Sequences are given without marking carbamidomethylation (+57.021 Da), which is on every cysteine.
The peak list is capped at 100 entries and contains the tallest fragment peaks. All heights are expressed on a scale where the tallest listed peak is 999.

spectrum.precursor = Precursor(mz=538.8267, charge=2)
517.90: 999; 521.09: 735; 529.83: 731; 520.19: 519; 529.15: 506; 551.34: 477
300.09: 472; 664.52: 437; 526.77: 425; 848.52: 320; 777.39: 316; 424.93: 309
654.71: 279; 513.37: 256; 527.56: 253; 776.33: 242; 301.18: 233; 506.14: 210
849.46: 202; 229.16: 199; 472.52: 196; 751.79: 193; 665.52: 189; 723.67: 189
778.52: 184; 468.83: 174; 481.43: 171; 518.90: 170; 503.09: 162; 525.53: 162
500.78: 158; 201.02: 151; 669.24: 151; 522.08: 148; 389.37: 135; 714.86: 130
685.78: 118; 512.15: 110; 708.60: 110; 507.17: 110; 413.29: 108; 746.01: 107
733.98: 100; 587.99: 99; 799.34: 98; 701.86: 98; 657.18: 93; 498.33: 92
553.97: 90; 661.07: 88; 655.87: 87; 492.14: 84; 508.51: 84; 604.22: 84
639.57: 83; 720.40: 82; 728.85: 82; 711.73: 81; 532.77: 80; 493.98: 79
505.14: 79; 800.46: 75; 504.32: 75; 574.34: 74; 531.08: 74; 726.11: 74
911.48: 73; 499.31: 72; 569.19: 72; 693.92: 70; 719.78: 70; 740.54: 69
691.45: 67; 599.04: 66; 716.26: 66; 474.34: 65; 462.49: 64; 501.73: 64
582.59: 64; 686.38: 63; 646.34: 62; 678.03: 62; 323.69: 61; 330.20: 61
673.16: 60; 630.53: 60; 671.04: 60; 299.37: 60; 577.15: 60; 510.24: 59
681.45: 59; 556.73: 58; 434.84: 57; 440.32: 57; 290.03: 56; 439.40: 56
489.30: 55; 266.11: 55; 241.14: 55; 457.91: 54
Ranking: {"DLALIIHGPK": 0.99}
Modifications: none
Monoisotopic mass: 1075.6390 Da
Bond coverage: 7 of 9
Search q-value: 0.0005
Source protein: Isocitrate dehydrogenase [NADP] (KP509_21G023100, A0A8T2SA62)
Organism: Ceratopteris richardii
Precursor neutral mass: 1075.639 Da
Order taken from the database: G8-K10
Matched peaks: 201.02 -> a(2); 229.16 -> b(2); 300.09 -> b(3); 413.29 -> b(4); 424.93 -> y(8)++; 481.43 -> y(9)++; 529.83 -> precursor-H2O++; 551.34 -> y(5); 639.57 -> b(6); 664.52 -> y(6); 665.52 -> y(6) 13C; 776.33 -> b(7); 777.39 -> y(7); 778.52 -> y(7) 13C; 848.52 -> y(8); 849.46 -> y(8) 13C

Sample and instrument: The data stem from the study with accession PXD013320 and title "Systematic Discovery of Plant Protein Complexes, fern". Source species: Ceratopteris richardii. Proteins were subjected to digestion with trypsin. Acquisition instrument: Orbitrap Fusion. MS2 resolution: low (0.5 m/z tolerance).